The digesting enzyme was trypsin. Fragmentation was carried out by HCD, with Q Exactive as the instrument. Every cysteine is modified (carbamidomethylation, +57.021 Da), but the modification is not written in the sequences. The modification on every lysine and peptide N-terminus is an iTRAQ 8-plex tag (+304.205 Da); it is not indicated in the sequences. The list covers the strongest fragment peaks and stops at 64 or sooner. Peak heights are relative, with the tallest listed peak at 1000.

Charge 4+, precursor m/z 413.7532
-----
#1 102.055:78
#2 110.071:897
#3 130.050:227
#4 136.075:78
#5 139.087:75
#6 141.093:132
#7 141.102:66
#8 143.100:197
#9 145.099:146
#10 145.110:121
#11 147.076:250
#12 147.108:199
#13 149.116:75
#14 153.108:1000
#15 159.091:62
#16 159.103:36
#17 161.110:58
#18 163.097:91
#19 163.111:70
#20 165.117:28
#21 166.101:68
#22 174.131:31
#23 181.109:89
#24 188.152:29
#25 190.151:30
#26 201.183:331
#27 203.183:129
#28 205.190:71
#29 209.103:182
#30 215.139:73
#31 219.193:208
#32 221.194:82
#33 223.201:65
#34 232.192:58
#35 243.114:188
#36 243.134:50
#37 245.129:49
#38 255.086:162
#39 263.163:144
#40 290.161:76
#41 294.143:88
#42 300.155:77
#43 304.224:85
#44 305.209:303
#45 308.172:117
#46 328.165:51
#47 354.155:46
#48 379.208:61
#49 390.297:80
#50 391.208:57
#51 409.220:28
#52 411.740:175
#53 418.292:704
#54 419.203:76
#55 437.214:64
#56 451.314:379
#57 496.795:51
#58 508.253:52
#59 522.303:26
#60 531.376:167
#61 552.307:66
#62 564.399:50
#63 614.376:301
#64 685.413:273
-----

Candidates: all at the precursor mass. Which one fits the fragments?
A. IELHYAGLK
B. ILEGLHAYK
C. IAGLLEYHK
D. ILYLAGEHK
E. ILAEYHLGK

ILEGLHAYK, choice B.

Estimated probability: 0.99
What each peak is: 110.071 = Imm-H, 418.292 = b(1), 451.314 = y(1), 305.209 = cleaved tag, 614.376 = y(2), 685.413 = y(3), 411.740 = y(4)++, 531.376 = b(2), 390.297 = a(1), 102.055 = Imm-E, 136.075 = Imm-Y, 300.155 = internal LEG, 552.307 = y(7)-H2O++, 437.214 = internal EGLH, 379.208 = internal GLHA, 496.795 = y(6)++